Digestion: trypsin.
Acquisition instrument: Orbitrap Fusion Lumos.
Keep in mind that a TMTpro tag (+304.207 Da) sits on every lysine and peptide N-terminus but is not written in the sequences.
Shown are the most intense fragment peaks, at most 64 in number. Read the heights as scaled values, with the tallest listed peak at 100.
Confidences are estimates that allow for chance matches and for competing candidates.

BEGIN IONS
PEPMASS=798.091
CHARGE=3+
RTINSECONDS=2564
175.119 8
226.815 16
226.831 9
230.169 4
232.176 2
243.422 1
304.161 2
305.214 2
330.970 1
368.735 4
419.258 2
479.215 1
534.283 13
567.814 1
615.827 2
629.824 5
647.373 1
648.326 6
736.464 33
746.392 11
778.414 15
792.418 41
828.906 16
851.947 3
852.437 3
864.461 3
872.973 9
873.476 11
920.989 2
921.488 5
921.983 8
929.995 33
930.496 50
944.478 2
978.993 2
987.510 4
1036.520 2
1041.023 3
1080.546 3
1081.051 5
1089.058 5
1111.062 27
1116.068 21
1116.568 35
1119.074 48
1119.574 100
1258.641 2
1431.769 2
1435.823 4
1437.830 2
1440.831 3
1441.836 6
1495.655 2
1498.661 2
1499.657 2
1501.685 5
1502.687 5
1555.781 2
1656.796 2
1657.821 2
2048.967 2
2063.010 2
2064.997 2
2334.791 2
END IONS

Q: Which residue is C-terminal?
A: The residue is arginine (R).

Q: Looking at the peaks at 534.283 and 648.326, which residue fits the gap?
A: The gap comes to 114.043. The residue that fits is asparagine (N), residue mass 114.043.

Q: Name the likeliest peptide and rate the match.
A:
  NDNPQAASRPWDKER - 99%

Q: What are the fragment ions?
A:
930.50,y13^2 iso1
792.42,parent-NH3^3
930.00,y13^2
736.46,y3
828.91,b12^2
534.28,b2
873.48,y12^2 iso1
872.97,y12^2
921.98,y13-NH3^2 iso1
175.12,y1
648.33,b3
921.49,y13-NH3^2
629.82,b9^2
987.51,y14^2
368.74,y3^2
864.46,y12-NH3^2
419.26,b1
305.21,whole tag
978.99,y14-NH3^2
1656.80,b12
920.99,y13-H2O^2
944.48,b6
1431.77,y9-NH3
304.16,y2
1258.64,b9
567.81,y6^2

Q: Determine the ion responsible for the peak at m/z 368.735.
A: That peak, m/z 368.735, is y3^2: the last 3 residues (KER), charge 2+.

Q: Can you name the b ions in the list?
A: b1, b2, b3, b6, b9 and b12.

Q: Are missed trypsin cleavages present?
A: The number of missed sites is 1: after K13.

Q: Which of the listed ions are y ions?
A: y1, y2, y3, y6, y12, y13 and y14.